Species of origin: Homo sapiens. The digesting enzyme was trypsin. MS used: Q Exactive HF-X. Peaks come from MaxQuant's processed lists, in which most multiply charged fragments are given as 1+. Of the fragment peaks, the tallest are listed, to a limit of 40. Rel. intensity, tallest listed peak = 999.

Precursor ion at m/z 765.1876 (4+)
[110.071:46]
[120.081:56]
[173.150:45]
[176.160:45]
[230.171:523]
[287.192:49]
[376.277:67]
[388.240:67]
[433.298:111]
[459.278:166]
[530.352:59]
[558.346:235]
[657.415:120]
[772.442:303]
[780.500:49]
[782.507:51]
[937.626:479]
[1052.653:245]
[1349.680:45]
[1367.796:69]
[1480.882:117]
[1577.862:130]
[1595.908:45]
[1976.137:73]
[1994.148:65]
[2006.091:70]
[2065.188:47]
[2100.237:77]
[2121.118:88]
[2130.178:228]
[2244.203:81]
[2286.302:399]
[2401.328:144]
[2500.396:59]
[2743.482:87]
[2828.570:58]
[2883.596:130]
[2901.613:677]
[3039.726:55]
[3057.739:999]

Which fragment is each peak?
3057.739  p
230.171  intact tag
937.626  y4
2286.302  y14
772.442  b6
1052.653  y5
558.346  b4
459.278  b3
2401.328  y15
1577.862  b11
657.415  b5
1480.882  y9
433.298  y2
2121.118  b16
2100.237  y12
2006.091  b15
1367.796  y8
376.277  y1
388.240  b2
2500.396  y16
530.352  a4
120.081  imm(F)
287.192  b1
1595.908  y10

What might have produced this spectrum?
{"[TMT6plex]-GTAVVN[Deamidated]GEFK[TMT6plex]DLSLDDFK[TMT6plex]GK[TMT6plex]": "confident"}

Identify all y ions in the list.
y1, y2, y4, y5, y8, y9, y10, y12, y14, y15 and y16.